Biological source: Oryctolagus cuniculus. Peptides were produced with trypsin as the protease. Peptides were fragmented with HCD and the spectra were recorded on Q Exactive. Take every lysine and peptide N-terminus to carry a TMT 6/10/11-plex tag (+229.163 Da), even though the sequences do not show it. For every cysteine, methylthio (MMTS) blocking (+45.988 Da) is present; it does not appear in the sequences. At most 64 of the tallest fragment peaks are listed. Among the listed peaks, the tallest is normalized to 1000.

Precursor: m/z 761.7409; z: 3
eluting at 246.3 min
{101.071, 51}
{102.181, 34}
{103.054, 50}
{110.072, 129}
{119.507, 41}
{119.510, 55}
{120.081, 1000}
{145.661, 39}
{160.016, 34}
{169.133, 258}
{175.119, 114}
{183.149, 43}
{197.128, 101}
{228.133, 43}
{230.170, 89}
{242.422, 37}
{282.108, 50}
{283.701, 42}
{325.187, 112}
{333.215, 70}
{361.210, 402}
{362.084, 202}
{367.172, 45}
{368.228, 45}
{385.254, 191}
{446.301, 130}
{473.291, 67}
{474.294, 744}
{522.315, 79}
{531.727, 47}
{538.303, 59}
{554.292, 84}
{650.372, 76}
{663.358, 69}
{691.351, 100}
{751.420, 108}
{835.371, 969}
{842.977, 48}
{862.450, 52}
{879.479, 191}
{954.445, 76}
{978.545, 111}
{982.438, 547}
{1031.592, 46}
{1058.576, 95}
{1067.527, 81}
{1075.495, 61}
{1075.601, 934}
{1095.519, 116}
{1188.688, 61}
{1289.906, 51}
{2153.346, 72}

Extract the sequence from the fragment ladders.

The precursor at m/z 761.7409, charge 3+, has a neutral mass of 2282.201 Da.

y ions: C-terminus first, starting mass water plus a proton (19.018):
y1 175.119: +156.101 = R
y3 385.254: +210.135 = a gap that could be L/I + P
y4 522.315: +137.061 = H
y5 650.372: +128.057 = Q
y6 751.420: +101.048 = T
y7 879.479: +128.059 = Q
y8 978.545: +99.066 = V
y9 1075.601: +97.056 = P
y10 1188.688: +113.087 = L/I
Taking the last y ion from MH+ leaves 1094.52 = an unassigned stretch

Reading from the N-terminal end, the b series starts at a proton (1.007):
b1 361.210: +360.203 = M with the terminal +229.16
b2 474.294: +113.084 = L/I
b 835.371: +361.077 = an unassigned stretch
b 982.438: +147.067 = F
b 1095.519: +113.081 = L/I

That gives ML[361.077]FLLPVQTQH[210.135]R; these steps do not settle the rest. Each L may be isoleucine.

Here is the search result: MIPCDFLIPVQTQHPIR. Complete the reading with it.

PC[Methylthio]D weighs 361.077, for the gap of 361.077.
PI weighs 210.137, for the gap of 210.135.
Peptide mass: 2282.194 Da (calculated).

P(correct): 99%
Assignments:
101.071 → Q immonium
110.072 → H immonium
120.081 → F immonium
169.133 → int(PV-CO)
175.119 → y1
197.128 → int(PV)
228.133 → int(VQ)
230.170 → intact tag
325.187 → int(PVQ)
333.215 → a1
361.210 → b1
362.084 → int(PCD)
367.172 → int(TQH)
368.228 → y3-NH3
385.254 → y3
446.301 → a2
474.294 → b2
522.315 → y4
538.303 → y9^2
554.292 → int(PVQTQ)
650.372 → y5
691.351 → int(PVQTQH)
751.420 → y6
835.371 → b5
862.450 → y7-NH3
879.479 → y7
954.445 → a6
978.545 → y8
982.438 → b6
1058.576 → y9-NH3
1067.527 → a7
1075.601 → y9
1095.519 → b7
1188.688 → y10